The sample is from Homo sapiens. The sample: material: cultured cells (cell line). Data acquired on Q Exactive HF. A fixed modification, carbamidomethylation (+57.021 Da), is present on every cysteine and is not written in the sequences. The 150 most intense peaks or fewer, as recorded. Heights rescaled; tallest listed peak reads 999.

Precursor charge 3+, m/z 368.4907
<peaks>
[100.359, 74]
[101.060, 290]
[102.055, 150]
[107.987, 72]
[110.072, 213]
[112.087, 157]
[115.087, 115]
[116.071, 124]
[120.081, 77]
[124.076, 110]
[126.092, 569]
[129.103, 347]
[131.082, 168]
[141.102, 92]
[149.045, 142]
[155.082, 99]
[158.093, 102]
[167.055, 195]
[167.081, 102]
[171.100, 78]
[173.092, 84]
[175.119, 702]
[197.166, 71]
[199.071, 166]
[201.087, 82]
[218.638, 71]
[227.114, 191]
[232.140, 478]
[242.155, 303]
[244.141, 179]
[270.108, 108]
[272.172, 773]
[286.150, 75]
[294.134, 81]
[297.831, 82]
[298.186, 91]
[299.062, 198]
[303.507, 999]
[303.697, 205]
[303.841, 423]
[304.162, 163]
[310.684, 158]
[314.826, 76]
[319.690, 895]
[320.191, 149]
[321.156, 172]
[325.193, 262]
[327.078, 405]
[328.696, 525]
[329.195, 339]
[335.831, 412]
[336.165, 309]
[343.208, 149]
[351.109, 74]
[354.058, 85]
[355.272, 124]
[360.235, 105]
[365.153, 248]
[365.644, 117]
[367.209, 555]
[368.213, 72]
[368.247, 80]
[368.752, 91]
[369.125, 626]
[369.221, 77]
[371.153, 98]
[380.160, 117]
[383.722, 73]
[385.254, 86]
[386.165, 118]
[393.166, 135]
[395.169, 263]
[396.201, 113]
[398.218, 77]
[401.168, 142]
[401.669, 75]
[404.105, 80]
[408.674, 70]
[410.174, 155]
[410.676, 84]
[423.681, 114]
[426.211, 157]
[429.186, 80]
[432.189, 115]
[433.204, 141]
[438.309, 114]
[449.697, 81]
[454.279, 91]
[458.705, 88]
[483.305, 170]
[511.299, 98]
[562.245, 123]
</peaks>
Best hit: no peptide assigned
Neutral mass: 1102.450 Da